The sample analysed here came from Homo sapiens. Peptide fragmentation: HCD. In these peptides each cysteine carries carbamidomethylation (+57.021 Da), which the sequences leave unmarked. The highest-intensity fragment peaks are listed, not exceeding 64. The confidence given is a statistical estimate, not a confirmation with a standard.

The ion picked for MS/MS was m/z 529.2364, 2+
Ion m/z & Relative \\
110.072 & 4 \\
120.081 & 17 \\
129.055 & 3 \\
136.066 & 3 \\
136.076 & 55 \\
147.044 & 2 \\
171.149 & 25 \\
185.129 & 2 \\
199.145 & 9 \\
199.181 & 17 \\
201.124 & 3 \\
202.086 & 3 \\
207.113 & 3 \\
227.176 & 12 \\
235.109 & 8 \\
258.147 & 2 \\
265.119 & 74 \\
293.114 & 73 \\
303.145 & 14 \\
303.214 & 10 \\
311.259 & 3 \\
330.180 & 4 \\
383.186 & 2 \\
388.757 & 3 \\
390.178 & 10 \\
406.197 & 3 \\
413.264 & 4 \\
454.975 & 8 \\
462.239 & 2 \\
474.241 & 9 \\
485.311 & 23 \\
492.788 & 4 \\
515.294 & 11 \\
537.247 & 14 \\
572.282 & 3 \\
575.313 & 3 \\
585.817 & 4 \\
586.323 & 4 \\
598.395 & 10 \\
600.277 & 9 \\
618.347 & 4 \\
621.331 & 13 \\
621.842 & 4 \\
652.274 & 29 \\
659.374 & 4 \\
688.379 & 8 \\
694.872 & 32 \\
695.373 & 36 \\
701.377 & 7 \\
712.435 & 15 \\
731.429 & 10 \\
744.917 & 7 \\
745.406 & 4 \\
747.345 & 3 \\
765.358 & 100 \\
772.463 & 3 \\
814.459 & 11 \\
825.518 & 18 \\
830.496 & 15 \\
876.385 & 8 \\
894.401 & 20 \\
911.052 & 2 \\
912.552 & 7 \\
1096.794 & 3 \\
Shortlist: {"YELDFSHF": "99%"}
Modifications: none | Calculated monoisotopic mass: 1056.4553 Da | Share of listed intensity explained: 52% | Backbone bonds with an ion: 6 of 7 | Protein match: Toll-like receptor 2 (TLR2, O60603) | Residues the ladder does not order: H7-F8
Marked peaks:
110.072  immonium H
120.081  immonium F
136.076  immonium Y
207.113  internal FS-CO
235.109  internal FS
265.119  a2
293.114  b2
303.145  y2
383.186  y6^2+
390.178  y3
406.197  b3
537.247  y4
652.274  y5
747.345  y6-H2O
765.358  y6
876.385  y7-H2O
894.401  y7